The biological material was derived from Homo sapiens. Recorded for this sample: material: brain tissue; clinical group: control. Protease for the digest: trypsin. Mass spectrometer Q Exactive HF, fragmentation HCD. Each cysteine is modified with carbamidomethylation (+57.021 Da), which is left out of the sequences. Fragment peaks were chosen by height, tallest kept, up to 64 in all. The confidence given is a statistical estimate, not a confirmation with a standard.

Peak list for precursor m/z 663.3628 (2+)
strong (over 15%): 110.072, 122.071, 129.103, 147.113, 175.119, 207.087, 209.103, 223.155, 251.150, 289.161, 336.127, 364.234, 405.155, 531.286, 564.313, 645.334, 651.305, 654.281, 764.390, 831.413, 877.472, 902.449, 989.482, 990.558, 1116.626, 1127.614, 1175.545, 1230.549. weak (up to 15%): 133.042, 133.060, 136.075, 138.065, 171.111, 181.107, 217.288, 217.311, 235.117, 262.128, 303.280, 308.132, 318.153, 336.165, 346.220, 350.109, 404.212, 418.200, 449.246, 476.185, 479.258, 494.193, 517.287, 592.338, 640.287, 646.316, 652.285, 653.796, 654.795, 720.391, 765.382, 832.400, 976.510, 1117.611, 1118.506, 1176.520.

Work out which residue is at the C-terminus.
Arginine, R.

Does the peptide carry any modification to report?
No, there is none to report.

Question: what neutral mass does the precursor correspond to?
Multiplying (m/z − 1.00728) by 2 gives a neutral mass of 1324.711 Da.

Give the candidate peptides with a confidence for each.
TPHLILSSSSQR (confident)

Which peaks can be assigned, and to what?
175.12: y1 +R
651.31: y6
764.39: y7 +L
877.47: y8 +I
990.56: y9 +L
1127.61: y10 +H
564.31: y10(2+)
336.17: b3 +TPH
449.25: b4 +L
318.15: b3-H2O
171.11: a2
364.23: internal HLI
110.07: H immonium

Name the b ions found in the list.
b3 and b4.

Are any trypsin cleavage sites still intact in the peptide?
There are none.

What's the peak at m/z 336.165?
That's b3 at m/z 336.165, in other words the first 3 residues (TPH), charge 1+.